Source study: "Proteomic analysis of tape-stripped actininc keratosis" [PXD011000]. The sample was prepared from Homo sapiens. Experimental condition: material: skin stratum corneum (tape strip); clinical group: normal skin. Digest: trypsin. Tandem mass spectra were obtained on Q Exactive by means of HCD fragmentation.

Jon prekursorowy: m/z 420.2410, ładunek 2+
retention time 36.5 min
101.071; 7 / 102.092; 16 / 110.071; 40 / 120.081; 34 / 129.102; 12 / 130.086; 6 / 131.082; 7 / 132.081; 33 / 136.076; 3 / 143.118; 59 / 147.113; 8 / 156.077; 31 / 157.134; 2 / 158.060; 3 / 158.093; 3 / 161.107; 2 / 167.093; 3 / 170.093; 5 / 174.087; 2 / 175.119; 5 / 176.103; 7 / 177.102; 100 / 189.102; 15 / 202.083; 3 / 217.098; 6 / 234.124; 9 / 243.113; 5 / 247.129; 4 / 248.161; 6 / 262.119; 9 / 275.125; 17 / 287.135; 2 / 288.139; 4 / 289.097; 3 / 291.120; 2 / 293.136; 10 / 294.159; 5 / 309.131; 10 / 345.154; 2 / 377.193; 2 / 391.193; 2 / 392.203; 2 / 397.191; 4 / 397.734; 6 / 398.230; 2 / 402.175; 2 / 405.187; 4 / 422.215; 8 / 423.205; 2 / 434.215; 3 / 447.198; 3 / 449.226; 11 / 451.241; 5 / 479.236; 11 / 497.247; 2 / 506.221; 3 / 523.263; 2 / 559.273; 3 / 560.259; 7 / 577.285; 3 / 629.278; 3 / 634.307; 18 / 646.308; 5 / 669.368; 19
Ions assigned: imm(H) 110.071 | y(1)-H2O 129.102 | y(1)-NH3 130.086 | a(1) 143.118 | y(1) 147.113 | y(2) 248.161 | GNH internal 309.131 | GNHI internal 422.215 | a(4) 451.241 | b(4) 479.236 | y(6) 669.368
Best candidate: [+57.0215]-IGNHITK, 0.50
Precursor neutral mass: 838.467 Da